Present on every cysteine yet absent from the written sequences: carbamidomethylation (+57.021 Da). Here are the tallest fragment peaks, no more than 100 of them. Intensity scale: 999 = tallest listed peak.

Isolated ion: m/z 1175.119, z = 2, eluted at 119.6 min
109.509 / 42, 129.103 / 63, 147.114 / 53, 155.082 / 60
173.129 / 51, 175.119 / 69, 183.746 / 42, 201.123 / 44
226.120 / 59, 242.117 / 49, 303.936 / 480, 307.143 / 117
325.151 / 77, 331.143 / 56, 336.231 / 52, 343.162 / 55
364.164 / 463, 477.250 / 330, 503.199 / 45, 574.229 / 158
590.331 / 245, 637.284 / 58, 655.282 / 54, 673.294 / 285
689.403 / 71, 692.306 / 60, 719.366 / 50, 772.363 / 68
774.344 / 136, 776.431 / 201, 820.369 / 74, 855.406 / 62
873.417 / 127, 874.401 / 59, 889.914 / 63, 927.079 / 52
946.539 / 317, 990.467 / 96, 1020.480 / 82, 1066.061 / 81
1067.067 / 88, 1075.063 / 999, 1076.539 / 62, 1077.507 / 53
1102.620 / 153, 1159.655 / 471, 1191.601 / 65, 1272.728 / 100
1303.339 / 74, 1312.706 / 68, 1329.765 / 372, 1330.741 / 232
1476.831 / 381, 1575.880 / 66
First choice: VTPGSTCAVFGLGGVGLSVIIGCK (very high, 99%)
PTMs: only the fixed ones | Elemental formula: C103H173N27O31S2 | Measured neutral mass: 2348.223 Da
Annotation: y(1)-H2O+ (129.103) | y(1)+ (147.114) | internal PG (155.082) | a(2)+ (173.129) | b(2)+ (201.123) | y(2)+ (307.143) | internal CAV (331.143) | internal TPGS (343.162) | y(3)+ (364.164) | y(4)+ (477.250) | internal PGSTCA (574.229) | y(5)+ (590.331) | y(6)+ (689.403) | b(8)+ (774.344) | y(7)+ (776.431) | b(9)-H2O+ (855.406) | b(9)+ (873.417) | y(9)+ (946.539) | b(10)+ (1020.480) | y(22)-H2O++ (1066.061) | y(22)++ (1075.063) | b(11)+ (1077.507) | y(11)+ (1102.620) | y(12)+ (1159.655) | y(13)+ (1272.728) | y(14)-NH3+ (1312.706) | y(14)+ (1329.765) | y(15)+ (1476.831) | y(16)+ (1575.880)

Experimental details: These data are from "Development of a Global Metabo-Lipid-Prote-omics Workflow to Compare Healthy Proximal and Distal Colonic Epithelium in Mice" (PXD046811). Material from Mus musculus was analysed. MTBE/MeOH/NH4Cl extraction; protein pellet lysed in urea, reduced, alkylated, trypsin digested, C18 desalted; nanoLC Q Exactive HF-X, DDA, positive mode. Proteolysis: trypsin. These are HCD spectra acquired on Q Exactive HF-X.